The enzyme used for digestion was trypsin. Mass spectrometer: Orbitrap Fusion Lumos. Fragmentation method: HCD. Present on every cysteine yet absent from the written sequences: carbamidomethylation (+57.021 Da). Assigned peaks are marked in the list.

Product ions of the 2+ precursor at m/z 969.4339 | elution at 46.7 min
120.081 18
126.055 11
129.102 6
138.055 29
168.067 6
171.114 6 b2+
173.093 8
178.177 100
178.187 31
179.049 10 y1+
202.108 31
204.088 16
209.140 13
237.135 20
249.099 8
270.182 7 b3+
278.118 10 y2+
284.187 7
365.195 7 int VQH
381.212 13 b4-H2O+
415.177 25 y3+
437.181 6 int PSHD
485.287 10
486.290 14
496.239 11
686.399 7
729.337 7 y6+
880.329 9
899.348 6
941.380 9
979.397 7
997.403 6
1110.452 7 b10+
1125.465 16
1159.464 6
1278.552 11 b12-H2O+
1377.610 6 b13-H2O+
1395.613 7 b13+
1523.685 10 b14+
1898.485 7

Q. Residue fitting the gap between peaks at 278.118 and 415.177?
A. Observed difference: 137.059. Matching residue: histidine (H). Residue mass: 137.059.

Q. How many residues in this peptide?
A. Peptide length = 17 residues.

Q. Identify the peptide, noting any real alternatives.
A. LGVEPSHDDCVSVQHVC
Estimated probability: 99%
Other candidates: n/a

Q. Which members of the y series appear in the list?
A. y1, y2, y3 and y6.

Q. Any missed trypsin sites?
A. Missed sites: 0.

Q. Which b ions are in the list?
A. b2, b3, b10, b13 and b14.

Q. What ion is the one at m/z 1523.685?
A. mz=1523.685; ion=b14+; description=the first 14 residues (LGVEPSHDDCVSVQ), charge 1+